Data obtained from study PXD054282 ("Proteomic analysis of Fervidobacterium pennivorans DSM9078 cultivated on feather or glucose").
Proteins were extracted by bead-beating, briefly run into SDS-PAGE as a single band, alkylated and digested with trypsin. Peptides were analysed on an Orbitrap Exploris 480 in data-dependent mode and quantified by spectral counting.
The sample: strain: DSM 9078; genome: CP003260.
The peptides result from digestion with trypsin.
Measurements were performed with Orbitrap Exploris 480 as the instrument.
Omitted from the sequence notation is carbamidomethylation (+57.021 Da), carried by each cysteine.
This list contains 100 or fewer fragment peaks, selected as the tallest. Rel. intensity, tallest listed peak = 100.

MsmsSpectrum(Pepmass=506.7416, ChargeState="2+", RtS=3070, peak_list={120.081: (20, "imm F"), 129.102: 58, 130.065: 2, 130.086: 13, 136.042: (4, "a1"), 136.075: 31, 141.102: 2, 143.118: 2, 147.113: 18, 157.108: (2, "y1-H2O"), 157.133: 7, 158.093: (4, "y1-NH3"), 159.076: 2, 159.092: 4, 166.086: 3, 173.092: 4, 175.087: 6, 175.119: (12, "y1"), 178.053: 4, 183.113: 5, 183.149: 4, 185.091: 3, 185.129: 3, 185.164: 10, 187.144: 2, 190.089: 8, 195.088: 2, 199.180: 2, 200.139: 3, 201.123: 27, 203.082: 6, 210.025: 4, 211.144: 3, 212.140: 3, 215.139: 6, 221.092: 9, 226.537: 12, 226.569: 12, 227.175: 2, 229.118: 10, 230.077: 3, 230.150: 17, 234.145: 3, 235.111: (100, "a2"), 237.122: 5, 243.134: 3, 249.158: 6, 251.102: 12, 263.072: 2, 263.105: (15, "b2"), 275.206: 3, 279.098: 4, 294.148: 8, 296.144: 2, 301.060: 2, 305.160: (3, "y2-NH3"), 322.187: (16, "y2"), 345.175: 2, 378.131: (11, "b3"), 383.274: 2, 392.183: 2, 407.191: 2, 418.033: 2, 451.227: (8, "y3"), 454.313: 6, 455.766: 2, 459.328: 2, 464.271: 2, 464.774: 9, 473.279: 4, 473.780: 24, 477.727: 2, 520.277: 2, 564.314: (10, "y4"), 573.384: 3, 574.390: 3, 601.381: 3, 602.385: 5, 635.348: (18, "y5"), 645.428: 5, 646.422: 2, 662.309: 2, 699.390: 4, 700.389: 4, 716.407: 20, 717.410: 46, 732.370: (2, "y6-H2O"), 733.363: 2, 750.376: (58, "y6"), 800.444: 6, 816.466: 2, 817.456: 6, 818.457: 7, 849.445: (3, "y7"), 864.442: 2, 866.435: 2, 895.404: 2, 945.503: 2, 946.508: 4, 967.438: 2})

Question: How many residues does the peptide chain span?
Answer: Residue count: 8.

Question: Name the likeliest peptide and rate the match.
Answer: M(diox)VDAIEFR
Match confidence: high

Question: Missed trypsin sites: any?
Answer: None were missed.

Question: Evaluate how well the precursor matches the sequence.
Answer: The calculated value is m/z 506.7420, and the resulting error is -0.9 ppm.